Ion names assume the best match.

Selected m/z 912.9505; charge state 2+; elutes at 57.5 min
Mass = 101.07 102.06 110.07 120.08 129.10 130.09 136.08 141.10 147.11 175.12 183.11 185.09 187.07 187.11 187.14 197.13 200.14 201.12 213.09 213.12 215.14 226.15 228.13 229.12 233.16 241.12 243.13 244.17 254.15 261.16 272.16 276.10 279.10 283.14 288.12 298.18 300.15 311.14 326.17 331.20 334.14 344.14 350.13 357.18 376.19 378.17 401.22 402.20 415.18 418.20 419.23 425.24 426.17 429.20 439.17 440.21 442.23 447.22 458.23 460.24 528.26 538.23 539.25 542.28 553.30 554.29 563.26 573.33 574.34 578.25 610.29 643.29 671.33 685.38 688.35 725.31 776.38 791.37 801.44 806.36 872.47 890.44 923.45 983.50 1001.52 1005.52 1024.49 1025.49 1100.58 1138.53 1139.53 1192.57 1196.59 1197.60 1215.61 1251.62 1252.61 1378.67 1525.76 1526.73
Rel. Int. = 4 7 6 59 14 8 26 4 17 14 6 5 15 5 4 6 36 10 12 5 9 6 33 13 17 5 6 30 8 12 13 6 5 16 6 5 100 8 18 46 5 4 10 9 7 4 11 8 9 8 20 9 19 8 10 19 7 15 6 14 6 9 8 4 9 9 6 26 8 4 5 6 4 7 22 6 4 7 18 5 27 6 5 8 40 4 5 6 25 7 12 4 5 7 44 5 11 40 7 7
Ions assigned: y1 147.11 | y2 244.17 | y3 331.20 | y4 460.24 | y5 573.33 | y6 688.35 | y7 801.44 | y8 872.47 | y9 1001.52 | y10 1100.58 | y11 1215.61 | y12 1378.67 | b2 187.07 | b3 300.15 | b4 447.22 | b5 610.29 | b6 725.31 | y1-H2O 129.10 | y1-NH3 130.09 | y2-H2O 226.15 | y4-H2O 442.23 | y6-NH3 671.33 | y9-H2O 983.50 | y10-NH3++ 542.28 | y11-H2O 1197.60 | a3 272.16 | a4 419.23 | internal-SP 185.09 | internal-LE-CO 215.14 | internal-LF-CO 233.16 | internal-LE 243.13 | internal-LF 261.16 | internal-YD 279.10 | internal-FY-CO 283.14 | internal-FY 311.14 | internal-DVE 344.14 | internal-DLF 376.19 | internal-YDV 378.17 | internal-DVEA 415.18 | internal-FYD 426.17 | internal-EALD 429.20 | internal-DLFY 539.25 | imm. E 102.06 | imm. F 120.08 | imm. Y 136.08
Candidates:
#1 ADLFYDVEALDLESPK (0.99)
Precursor mass error: +1.9 ppm
Matched intensity: 63%
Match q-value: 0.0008
Source protein: Histidine-rich glycoprotein (HRG, P04196)
Location: 220-235
Organism: Homo sapiens
Stretches of unproven order: A1-D2

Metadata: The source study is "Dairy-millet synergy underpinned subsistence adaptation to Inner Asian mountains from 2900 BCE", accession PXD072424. Material from Homo sapiens was analysed. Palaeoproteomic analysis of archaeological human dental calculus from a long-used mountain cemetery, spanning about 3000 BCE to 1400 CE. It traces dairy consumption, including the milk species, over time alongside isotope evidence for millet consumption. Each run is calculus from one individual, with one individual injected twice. Recorded for this sample: material: dental calculus; extract: EDTA demineralization, FASP tryptic digest. The proteins were cleaved with trypsin. Mass spectrometer: Q Exactive HF.